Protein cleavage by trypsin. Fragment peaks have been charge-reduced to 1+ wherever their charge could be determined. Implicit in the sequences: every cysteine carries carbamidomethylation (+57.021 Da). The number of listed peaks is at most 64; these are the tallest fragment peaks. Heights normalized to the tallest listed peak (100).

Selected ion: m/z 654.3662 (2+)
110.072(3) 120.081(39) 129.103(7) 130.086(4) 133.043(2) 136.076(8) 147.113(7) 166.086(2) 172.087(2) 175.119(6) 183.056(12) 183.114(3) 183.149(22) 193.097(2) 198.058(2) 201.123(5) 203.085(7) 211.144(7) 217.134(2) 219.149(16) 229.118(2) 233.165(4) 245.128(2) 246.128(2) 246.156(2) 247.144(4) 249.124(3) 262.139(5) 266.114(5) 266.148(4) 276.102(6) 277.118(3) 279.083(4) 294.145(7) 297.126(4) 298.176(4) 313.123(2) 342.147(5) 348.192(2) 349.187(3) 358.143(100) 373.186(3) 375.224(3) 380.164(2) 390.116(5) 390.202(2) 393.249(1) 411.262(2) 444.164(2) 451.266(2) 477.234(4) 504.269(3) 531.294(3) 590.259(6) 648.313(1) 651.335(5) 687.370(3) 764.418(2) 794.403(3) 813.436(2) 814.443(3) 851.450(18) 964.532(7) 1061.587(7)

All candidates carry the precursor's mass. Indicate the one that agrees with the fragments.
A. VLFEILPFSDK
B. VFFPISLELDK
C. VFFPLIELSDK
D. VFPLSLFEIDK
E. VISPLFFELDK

D

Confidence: very high
Annotated peaks: 120.081 = Imm-F, 851.450 = y7, 219.149 = a2, 964.532 = y8, 1061.587 = y9, 147.113 = y1, 129.103 = y1-H2O, 651.335 = y5, 262.139 = y2, 298.176 = PLS internal, 130.086 = y1-NH3, 477.234 = SLFE internal, 247.144 = b2, 375.224 = y3, 687.370 = PLSLFE internal, 531.294 = y9++, 504.269 = y4, 764.418 = y6, 411.262 = PLSL internal, 390.202 = LFE internal, 348.192 = SLF internal